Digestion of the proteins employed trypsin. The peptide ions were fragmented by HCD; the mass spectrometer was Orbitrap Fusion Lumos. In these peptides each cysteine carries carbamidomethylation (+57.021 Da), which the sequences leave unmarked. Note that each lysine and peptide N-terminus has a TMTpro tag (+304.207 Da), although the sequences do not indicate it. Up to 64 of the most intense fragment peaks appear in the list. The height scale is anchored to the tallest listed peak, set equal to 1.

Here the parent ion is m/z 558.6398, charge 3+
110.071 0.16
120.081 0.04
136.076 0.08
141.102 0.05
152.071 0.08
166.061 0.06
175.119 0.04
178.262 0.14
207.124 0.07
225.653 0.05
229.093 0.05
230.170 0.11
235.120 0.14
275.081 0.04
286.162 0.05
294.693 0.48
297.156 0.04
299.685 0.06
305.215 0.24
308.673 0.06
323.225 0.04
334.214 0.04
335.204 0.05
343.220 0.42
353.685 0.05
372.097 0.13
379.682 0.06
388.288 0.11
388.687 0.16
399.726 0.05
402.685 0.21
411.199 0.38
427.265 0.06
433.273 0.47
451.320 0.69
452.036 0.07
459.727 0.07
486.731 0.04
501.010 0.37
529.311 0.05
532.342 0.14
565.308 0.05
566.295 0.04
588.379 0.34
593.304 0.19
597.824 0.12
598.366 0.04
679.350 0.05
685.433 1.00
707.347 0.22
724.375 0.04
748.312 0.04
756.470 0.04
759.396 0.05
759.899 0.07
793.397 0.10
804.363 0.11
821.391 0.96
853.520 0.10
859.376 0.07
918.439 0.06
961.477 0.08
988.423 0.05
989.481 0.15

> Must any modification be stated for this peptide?
No.

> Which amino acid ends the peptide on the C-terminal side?
K (lysine).

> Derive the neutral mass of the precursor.
Result 1672.898 Da; calc: (m/z − 1.00728) × 3.

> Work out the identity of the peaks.
y1	451.320
y2	588.379
y2 2+	294.693
y3	685.433
y3 2+	343.220
y4	756.470
y5	853.520
y5 2+	427.265
b1	433.273
b2	593.304
b3	707.347
b4	821.391
b5	918.439
b6	989.481
b4-NH3	804.363
a2	565.308
a3	679.350
a4	793.397
internal PH-CO	207.124
internal NN	229.093
internal PH	235.120
internal CN	275.081
imm. H	110.071
tag ion	305.215

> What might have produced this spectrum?
1) QCNNPAPHK (99%)

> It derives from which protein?
Complement component C8 beta chain (C8b, Q8BH35), residues 566 to 574.